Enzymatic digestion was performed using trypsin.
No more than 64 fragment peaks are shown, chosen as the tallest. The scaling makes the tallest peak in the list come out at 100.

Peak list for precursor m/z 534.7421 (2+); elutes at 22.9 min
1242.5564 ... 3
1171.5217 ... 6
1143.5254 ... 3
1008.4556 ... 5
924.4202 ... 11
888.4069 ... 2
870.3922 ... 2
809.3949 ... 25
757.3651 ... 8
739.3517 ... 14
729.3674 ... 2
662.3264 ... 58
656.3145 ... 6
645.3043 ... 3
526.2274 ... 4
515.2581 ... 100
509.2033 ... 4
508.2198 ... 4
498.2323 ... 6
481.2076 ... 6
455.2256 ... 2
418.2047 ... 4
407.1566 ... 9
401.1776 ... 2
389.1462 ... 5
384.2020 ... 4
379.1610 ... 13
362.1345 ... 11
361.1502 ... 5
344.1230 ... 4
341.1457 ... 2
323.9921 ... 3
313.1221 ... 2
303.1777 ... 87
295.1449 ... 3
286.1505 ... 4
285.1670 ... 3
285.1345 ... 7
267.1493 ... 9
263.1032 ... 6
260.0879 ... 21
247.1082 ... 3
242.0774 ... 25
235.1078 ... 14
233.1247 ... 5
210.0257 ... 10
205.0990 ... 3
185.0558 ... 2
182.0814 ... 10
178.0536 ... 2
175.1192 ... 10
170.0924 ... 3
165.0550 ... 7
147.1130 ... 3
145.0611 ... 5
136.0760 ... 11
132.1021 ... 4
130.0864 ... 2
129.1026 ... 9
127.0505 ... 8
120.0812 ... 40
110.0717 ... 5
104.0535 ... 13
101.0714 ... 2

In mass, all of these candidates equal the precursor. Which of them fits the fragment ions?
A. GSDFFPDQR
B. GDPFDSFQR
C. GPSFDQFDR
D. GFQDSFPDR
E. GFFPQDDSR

Answer: A

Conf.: firm
Matched peaks: 101.0714 -> Q immonium | 120.0812 -> F immonium | 127.0505 -> b(2)-H2O | 145.0611 -> b(2) | 175.1192 -> y(1) | 235.1078 -> DF-CO internal | 242.0774 -> b(3)-H2O | 260.0879 -> b(3) | 263.1032 -> DF internal | 267.1493 -> FF-CO internal | 285.1670 -> y(2)-H2O | 286.1505 -> y(2)-NH3 | 295.1449 -> FF internal | 303.1777 -> y(2) | 341.1457 -> PDQ internal | 379.1610 -> a(4) | 389.1462 -> b(4)-H2O | 401.1776 -> y(3)-NH3 | 407.1566 -> b(4) | 418.2047 -> y(3) | 498.2323 -> y(4)-NH3 | 515.2581 -> y(4) | 526.2274 -> p-NH3(2+) | 645.3043 -> y(5)-NH3 | 662.3264 -> y(5) | 809.3949 -> y(6) | 924.4202 -> y(7)